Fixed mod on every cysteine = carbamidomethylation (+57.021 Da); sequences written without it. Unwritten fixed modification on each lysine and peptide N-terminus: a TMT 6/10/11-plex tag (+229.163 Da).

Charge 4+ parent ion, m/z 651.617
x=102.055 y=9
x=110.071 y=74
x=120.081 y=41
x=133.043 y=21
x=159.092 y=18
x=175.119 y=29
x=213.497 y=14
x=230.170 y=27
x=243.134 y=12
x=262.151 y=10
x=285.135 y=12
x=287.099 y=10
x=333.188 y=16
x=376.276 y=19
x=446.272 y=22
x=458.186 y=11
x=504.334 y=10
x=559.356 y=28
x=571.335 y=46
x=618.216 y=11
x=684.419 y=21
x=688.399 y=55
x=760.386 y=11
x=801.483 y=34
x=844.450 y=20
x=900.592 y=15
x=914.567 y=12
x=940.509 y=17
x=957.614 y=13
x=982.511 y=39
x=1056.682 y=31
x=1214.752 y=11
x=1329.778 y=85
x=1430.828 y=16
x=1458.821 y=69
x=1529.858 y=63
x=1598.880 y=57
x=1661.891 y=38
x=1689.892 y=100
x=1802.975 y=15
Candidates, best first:
1. EAIKGVGTDEACLIEILASR 0.99
Modifications: only the fixed ones
Elemental formula: C107[13C]8H197N27[15N]2O36S
Calculated mass: 2602.4406 Da
Explained intensity: 63%
Backbone bonds with an ion: 15 of 19
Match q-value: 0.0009
Protein match: Annexin A11 (ANXA11, P50995)
Location: 283-302
Fragment matches:
102.06  E immonium
133.04  C(cam) immonium
175.12  y1
230.17  whole tag
243.13  internal IE
262.15  y2
333.19  y3
446.27  y4
559.36  y5
688.40  y6
801.48  y7
900.59  b4
914.57  y8
957.61  b5
1056.68  b6
1214.75  b8
1329.78  b9
1430.83  a10
1458.82  b10
1529.86  b11
1661.89  a12
1689.89  b12
1802.98  b13

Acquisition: In terms of species, the sample is from Homo sapiens. Conditions of this sample: material: esophageal biopsy; multiplexed: Barrett's esophagus, paired adjacent normal and non-Barrett's control biopsies. The peptides come from proteins digested with trypsin. The experiment used Q Exactive HF-X as its mass spectrometer. Fragment peaks have been charge-reduced to 1+ wherever their charge could be determined.